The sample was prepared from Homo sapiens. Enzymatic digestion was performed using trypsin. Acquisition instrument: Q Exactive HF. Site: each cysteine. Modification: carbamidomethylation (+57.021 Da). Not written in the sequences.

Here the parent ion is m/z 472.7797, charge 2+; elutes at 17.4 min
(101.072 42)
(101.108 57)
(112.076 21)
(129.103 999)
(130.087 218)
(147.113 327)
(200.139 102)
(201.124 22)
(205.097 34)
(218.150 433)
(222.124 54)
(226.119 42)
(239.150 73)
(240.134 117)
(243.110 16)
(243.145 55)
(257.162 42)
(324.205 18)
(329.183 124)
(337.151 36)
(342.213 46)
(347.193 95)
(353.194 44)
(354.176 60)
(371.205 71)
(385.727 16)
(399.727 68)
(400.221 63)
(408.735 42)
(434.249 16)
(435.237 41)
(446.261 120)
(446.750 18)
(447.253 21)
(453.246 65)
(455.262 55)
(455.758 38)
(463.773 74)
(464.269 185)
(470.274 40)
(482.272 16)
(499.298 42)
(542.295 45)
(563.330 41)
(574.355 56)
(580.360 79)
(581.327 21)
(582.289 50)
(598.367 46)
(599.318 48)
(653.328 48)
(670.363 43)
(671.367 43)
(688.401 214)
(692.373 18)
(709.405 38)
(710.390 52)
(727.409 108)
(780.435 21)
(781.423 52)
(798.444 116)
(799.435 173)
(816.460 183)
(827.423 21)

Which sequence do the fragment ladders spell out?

A neutral mass of 943.545 Da follows from the precursor at m/z 472.7797 with charge 2+.

We read the y series from the C-terminus, starting from water plus a proton (19.018):
y1 147.113: +128.095 = K
y2 218.150: +71.037 = A
y3 347.193: +129.043 = E
y4 446.261: +99.068 = V
y5 574.355: +128.094 = K
y6 688.401: +114.046 = N
y7 816.460: +128.059 = Q
Remainder from the last y ion to MH+: 128.09 = K

The b series is read from the N-terminus and starts from a proton (1.007):
b2 257.162: +256.155 = a gap that may be K + Q (this step gives no order)
b3 371.205: +114.043 = N
b4 499.298: +128.093 = K
b5 598.367: +99.069 = V
b6 727.409: +129.042 = E
b7 798.444: +71.035 = A
From the final b ion to the full peptide (MH+, water subtracted): 128.10 = K

The match is the peptide KQNKVEAK. Its calculated mass is 943.545 Da.

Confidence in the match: 0.99
Ion assignments: 101.072 imm. Q; 101.108 a1; 129.103 y1-H2O; 130.087 y1-NH3; 147.113 y1; 200.139 y2-H2O; 201.124 y2-NH3; 218.150 y2; 239.150 b2-H2O; 240.134 b2-NH3; 243.110 int(QN); 243.145 int(NK); 257.162 b2; 329.183 y3-H2O; 342.213 int(NKV); 347.193 y3; 353.194 b3-H2O; 354.176 b3-NH3; 371.205 b3; 399.727 b7(2+); 400.221 y7-NH3(2+); 408.735 y7(2+); 446.261 y4; 463.773 precursor-H2O(2+); 464.269 precursor-NH3(2+); 470.274 int(QNKV); 482.272 b4-NH3; 499.298 b4; 574.355 y5; 580.360 b5-H2O; 598.367 b5; 671.367 y6-NH3; 688.401 y6; 709.405 b6-H2O; 710.390 b6-NH3; 727.409 b6; 780.435 b7-H2O; 781.423 b7-NH3; 798.444 b7; 799.435 y7-NH3; 816.460 y7